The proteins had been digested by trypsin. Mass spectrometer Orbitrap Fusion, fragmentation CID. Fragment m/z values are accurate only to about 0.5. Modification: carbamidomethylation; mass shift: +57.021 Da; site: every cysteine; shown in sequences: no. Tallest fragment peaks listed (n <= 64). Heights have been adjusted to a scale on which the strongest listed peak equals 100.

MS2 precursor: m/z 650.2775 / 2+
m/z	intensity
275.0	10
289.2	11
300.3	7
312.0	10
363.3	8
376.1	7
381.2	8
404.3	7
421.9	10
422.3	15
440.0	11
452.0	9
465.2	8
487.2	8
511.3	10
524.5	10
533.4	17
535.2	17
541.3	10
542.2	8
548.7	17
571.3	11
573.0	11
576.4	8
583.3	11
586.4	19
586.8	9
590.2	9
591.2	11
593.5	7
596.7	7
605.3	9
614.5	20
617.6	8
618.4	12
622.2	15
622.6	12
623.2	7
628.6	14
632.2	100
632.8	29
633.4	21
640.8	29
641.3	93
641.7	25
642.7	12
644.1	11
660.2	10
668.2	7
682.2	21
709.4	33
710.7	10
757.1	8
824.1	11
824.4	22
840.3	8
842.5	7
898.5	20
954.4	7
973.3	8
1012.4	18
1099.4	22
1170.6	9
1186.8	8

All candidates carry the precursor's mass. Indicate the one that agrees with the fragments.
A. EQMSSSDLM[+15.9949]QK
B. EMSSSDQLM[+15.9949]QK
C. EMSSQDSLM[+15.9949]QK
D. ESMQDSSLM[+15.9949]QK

D = ESMQDSSLM[+15.9949]QK.

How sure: confident, 99%
Assignments: 641.3 -> prec-H2O(2+); 709.4 -> y_6; 824.4 -> y_7; 535.2 -> y_4; 622.2 -> y_5; 422.3 -> y_3; 591.2 -> b_5; 275.0 -> y_2; 660.2 -> b_6-H2O; 605.3 -> y_5-NH3; 1170.6 -> y_10